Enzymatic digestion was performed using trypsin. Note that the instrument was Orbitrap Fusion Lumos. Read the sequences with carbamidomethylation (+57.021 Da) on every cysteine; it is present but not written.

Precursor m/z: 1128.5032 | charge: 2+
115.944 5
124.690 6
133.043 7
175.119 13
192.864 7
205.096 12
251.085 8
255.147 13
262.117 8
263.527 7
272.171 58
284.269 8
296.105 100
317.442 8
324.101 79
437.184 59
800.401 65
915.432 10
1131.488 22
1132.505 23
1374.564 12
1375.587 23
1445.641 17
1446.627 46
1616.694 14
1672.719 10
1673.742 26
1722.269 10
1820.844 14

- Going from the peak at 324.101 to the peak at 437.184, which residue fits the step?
  Gap: 113.083 | Match: leucine or isoleucine (L/I) | Residue mass: 113.084

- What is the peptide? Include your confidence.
  CYLFGGLANESEDSNNNVPR - high

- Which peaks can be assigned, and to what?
  y1 175.12
y2 272.17
y7 800.40
y8 915.43
y10 1131.49
y12 1374.56
y13 1445.64
y16 1672.72
b2 324.10
b3 437.18
y2-17 255.15
a1 133.04
a2 296.11
internal FG 205.10
internal FGG 262.12

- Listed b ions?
  b2 and b3.

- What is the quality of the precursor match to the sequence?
  Against the calculated m/z of 1128.5029, the error is +0.2 ppm.